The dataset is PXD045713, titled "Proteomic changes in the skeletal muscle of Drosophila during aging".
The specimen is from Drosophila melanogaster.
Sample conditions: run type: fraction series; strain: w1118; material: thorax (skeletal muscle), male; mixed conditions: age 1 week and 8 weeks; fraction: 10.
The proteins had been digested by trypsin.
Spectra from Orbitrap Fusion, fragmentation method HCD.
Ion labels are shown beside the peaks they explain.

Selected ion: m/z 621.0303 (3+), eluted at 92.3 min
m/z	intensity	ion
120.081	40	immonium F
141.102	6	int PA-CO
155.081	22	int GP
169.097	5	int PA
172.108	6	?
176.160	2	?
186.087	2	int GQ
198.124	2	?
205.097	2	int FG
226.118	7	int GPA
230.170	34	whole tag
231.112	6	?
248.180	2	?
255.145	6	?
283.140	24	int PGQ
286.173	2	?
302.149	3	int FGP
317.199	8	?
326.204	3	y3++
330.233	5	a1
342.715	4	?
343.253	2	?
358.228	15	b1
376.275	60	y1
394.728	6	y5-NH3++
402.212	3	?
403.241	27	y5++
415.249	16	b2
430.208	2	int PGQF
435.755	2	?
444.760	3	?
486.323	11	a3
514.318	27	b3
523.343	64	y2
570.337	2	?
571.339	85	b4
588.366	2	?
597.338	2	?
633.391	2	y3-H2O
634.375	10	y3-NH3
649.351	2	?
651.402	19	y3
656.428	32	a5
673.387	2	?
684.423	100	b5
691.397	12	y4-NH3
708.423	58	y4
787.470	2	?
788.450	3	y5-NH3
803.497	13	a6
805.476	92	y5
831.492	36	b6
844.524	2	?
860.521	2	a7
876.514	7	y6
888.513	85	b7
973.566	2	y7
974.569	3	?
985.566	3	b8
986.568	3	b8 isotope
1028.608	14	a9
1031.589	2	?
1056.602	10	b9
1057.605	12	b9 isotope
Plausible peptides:
#1 [TMT6plex]-QGVGLFGPAPGQFK[TMT6plex] | 0.99
Mods: a TMT 6/10/11-plex tag on the N-terminus and a TMT 6/10/11-plex tag on K14
Chemical formula: C82[13C]8H139N19[15N]2O21
Bonds covered: 13 of 13
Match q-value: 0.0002
Protein match: Calcium load-activated calcium channel (anon-37B-2, Q9VJ11)
Observed mass: 1860.069 Da
Stretches of unproven order: none